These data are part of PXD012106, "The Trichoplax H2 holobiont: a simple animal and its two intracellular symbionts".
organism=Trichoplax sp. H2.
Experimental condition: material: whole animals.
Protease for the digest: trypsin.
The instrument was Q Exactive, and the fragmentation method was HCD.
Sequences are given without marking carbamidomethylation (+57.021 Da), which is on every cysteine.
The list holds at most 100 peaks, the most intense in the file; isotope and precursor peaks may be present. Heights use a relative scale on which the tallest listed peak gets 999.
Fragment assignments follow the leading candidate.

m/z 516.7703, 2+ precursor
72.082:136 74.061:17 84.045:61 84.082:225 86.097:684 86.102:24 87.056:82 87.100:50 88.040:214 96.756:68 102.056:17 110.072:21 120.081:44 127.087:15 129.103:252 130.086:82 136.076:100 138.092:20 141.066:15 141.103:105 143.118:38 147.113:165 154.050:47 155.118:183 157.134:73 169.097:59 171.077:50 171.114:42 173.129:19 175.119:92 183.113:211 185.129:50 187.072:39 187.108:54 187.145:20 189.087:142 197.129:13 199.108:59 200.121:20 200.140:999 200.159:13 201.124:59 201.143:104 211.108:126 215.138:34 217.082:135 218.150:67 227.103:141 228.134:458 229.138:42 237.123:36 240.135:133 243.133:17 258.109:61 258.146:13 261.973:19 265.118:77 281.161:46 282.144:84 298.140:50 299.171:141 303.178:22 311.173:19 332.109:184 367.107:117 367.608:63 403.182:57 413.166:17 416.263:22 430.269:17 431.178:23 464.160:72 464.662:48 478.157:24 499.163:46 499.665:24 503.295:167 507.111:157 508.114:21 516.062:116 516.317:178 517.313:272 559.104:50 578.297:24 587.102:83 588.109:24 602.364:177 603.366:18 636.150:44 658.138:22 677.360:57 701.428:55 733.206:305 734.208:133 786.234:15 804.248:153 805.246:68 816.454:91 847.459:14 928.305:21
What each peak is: [(175.12, "y1 +R"), (303.18, "y3 +AG"), (416.26, "y4 +I"), (503.30, "y5 +S"), (602.36, "y6 +V"), (701.43, "y7 +V"), (816.45, "y8 +D"), (217.08, "b2 +SE"), (332.11, "b3 +D"), (431.18, "b4 +V"), (413.17, "b4-H2O"), (189.09, "a2"), (403.18, "a4"), (72.08, "imm V"), (84.05, "imm E-H2O"), (86.10, "imm L/I"), (88.04, "imm D"), (102.06, "imm E"), (87.10, "imm L/I iso1"), (603.37, "y6 iso1")]
Possible identities:
- SEDVVSIAGR: confident, 99%
Modified residues: none | Theoretical neutral mass: 1031.5247 Da | Precursor error: +1.3 ppm | Backbone bonds with an ion: 7 of 9 | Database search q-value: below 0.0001